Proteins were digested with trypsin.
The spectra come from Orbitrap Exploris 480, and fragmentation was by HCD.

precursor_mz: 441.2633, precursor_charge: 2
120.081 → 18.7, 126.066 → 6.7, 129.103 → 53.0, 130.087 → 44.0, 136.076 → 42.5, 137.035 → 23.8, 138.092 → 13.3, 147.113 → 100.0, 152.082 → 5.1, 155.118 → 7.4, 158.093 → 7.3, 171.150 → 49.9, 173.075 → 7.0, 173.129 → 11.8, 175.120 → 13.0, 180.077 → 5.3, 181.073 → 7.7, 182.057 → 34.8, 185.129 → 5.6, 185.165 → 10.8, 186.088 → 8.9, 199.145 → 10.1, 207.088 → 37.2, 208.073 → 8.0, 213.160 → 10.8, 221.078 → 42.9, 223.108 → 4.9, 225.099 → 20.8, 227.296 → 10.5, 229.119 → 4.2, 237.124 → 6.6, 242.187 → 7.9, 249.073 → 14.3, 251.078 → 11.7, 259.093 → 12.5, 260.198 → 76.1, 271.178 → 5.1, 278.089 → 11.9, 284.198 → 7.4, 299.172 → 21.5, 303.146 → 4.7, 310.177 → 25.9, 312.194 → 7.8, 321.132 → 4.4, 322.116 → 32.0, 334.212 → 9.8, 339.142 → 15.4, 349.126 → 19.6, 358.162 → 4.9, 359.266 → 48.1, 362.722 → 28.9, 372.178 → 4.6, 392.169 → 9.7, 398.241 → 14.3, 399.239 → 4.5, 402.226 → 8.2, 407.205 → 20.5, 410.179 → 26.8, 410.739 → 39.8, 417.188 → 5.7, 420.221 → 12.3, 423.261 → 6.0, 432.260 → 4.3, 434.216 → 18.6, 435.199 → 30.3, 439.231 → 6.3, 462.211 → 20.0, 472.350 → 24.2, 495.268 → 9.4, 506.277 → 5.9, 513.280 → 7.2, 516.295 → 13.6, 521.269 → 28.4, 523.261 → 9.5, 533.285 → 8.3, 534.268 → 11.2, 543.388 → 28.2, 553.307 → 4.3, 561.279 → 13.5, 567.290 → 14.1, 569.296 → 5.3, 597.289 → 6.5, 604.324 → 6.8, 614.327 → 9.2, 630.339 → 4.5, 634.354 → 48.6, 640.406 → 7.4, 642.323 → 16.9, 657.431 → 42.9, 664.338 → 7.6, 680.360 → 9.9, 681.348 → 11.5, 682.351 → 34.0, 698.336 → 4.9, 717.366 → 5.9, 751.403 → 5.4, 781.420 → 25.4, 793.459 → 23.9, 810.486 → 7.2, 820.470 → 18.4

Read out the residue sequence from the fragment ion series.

With m/z 441.2633 and charge 2+, the precursor has a neutral mass of 880.512 Da.

y ladder, starting at 19.018 for water plus a proton, read from the C-terminus:
y1 147.113: +128.095 = K
y2 260.198: +113.085 = L/I
y3 359.266: +99.068 = V
y4 472.350: +113.084 = L/I
y5 543.388: +71.038 = A
y6 657.431: +114.043 = N
y7 810.486: +153.055 = H(+15.99)
Last y -> MH+ (whole peptide): 71.03 = A

The b series is read from the N-terminus and starts from a proton (1.007):
b2 225.099: +224.092 = tentatively H + S, order unknown
b3 339.142: +114.043 = N
b4 410.179: +71.037 = A
b5 523.261: +113.082 = L/I
From the last b ion to the whole peptide (MH+ - H2O): 340.25 = a stretch that the mass alone does not identify

The peptide matched here is AH(+15.99)NALVLK; its mass is calculated as 880.513 Da. Note that the steps do not separate L from I.

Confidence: probable
Peak assignments: 129.10 (y1-H2O), 130.09 (y1-NH3), 147.11 (y1), 207.09 (b2-H2O), 225.10 (b2), 242.19 (y2-H2O), 260.20 (y2), 284.20 (int(ALV)), 299.17 (int(NAL)), 321.13 (b3-H2O), 322.12 (b3-NH3), 339.14 (b3), 359.27 (y3), 392.17 (b4-H2O), 398.24 (int(NALV)), 410.18 (b4), 432.26 (parent-H2O^2), 472.35 (y4), 495.27 (a5), 523.26 (b5), 543.39 (y5), 604.32 (b6-H2O), 640.41 (y6-NH3), 657.43 (y6), 793.46 (y7-NH3), 810.49 (y7)